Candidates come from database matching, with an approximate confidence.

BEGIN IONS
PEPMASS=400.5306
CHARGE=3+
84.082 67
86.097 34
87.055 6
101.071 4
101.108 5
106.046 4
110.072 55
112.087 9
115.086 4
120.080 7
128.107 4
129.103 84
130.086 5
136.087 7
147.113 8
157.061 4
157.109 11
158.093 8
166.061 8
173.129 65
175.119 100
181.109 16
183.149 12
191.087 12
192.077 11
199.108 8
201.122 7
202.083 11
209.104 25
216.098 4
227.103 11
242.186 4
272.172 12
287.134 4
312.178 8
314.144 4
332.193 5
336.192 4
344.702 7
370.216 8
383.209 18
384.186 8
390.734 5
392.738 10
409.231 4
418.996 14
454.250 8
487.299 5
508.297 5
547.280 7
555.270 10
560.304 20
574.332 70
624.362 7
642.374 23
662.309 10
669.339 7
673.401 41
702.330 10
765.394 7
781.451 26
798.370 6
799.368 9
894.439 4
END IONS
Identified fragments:
y1 +R 175.119
y2 +H 312.178
y3 +A 383.209
y4 +A 454.250
y6 +NT 669.339
y7 +E 798.370
b2 +SI 201.122
y1-H2O 157.109
y1-NH3 158.093
b4-H2O 384.186
b8-H2O 799.368
a2 173.129
int(NTA) 287.134
immonium L/I 86.097
immonium N 87.055
immonium H 110.072
immonium R-NH3 112.087
Possible identities:
- SISNENTAAHR, 0.99
Molecular formula: C47H78N18O19
Theoretical neutral mass: 1198.5691 Da
Mass error: +0.8 ppm
Matched intensity: 36%
Bonds covered: 7 of 10
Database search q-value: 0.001
Protein's organism: Streptomyces rimosus
Precursor neutral mass: 1198.570 Da

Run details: Origin (species): Streptomyces rimosus subsp. rimosus. Sample details: material: cells. Enzyme used for proteolysis: trypsin. Spectra from Q Exactive HF. Multiply charged fragments may be listed at their singly charged m/z, since the data were charge-deconvoluted.